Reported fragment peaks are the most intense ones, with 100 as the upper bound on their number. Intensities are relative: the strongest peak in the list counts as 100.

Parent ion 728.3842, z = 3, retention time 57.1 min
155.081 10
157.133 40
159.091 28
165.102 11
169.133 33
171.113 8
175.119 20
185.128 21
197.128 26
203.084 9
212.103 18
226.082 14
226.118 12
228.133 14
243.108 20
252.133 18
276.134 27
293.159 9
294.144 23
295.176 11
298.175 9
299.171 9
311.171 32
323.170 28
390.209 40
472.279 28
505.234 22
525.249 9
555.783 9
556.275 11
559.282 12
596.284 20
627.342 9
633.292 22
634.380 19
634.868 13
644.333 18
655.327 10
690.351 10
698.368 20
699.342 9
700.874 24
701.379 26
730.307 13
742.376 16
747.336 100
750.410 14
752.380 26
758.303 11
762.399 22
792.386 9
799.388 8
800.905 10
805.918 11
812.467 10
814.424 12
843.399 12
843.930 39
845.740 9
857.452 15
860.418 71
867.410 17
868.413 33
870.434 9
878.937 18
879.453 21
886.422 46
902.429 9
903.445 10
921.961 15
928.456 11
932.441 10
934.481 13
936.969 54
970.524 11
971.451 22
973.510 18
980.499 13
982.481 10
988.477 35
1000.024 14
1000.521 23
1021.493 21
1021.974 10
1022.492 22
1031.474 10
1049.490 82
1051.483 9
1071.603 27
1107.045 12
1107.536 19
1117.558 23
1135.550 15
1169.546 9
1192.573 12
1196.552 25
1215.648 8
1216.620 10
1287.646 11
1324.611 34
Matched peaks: 752.38 is y6+ | 867.41 is y7+ +D | 980.50 is y8+ +I | 1117.56 is y9+ +H | 559.28 is y9++ | 1216.62 is y10+ +V | 1287.65 is y11+ +A | 644.33 is y11++ | 700.87 is y12++ +I | 750.41 is y13++ +V | 1000.02 is y17++ | 185.13 is b2+ +AL | 299.17 is b3+ +N | 556.28 is b5+ +QE | 805.92 is y14-NH3++ | 870.43 is y15-NH3++ | 934.48 is y16-NH3++ | 879.45 is b8-NH3+ | 932.44 is b17-NH3++ | 157.13 is a2+ | 701.38 is y12++ iso1 | 1000.52 is y17++ iso1
Top hit: ALNQEQVIAVHIDNGFMRK
Probability: 0.99
Other contenders: n/a
Modified residues: none
Elemental formula: C95H155N29O28S
Error: -0.4 ppm
Organism: Homo sapiens
Residues the ladder does not order: A1-L2, Q4-E5, N14-K19

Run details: This sample is of Homo sapiens origin. The digestion used trypsin. Data were collected with HCD fragmentation on Q Exactive HF-X.